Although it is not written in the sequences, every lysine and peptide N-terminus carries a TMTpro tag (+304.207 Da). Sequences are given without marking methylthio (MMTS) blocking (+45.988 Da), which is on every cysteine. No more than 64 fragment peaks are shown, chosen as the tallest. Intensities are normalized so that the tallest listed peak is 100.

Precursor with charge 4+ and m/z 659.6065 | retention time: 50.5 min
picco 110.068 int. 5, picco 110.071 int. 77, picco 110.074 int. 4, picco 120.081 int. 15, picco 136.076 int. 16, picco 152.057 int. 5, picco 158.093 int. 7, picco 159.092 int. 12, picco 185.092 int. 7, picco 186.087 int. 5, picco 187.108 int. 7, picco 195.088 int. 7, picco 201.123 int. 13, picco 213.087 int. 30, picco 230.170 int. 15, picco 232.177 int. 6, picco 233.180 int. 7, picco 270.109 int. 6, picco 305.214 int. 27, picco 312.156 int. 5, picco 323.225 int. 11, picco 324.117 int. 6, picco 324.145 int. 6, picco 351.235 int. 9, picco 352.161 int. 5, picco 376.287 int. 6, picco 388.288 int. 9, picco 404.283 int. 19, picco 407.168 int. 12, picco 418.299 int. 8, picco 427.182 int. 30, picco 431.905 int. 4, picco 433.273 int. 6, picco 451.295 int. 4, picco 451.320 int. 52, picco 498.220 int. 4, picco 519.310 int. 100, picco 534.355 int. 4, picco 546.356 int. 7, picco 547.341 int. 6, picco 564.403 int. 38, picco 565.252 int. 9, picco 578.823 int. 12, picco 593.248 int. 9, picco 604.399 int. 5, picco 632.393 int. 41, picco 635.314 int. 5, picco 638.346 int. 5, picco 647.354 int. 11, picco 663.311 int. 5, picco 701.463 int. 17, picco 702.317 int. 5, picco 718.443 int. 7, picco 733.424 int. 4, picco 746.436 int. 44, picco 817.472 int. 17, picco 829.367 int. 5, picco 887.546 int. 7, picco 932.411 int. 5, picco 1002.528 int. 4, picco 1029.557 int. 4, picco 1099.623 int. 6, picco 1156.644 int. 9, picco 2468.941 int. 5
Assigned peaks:
* 110.071 = Imm-H
* 158.093 = NA-CO internal
* 159.092 = Imm-W
* 185.092 = PD-CO internal
* 186.087 = NA internal
* 195.088 = HG internal
* 213.087 = PD internal
* 270.109 = GPD internal
* 305.214 = tag ion
* 312.156 = PDV internal
* 324.145 = WH internal
* 351.235 = y3++
* 352.161 = DVH internal
* 376.287 = a1
* 404.283 = b1
* 407.168 = HGPD internal
* 427.182 = PDVD internal
* 431.905 = y8+++
* 451.320 = y1
* 519.310 = b2
* 564.403 = y2
* 578.823 = y7++
* 604.399 = a3
* 632.393 = b3
* 638.346 = y8-H2O++
* 647.354 = y8++
* 663.311 = PDVDVH internal
* 701.463 = y3
* 718.443 = a4
* 746.436 = b4
* 817.472 = b5
* 887.546 = y4
* 1029.557 = b7
* 1099.623 = y6
* 1156.644 = y7
Likeliest peptide: VDINAPDVDVHGPDWHLK (confidence 99%)
Mass error: -3.1 ppm
Share of listed intensity explained: 76%
Bonds covered: 13 of 17
Protein: Neuroblast differentiation-associated protein AHNAK (AHNAK, Q09666)
Residues whose order the peaks leave open: P6-D7, V8-V10, P13-D14

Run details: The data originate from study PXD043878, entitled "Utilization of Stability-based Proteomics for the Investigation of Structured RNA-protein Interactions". Material from Homo sapiens was analysed. Conditions of this sample: strain: LNCaP; material: nuclear lysate. Proteolysis: trypsin. Spectra from Orbitrap Exploris 480, fragmentation method HCD.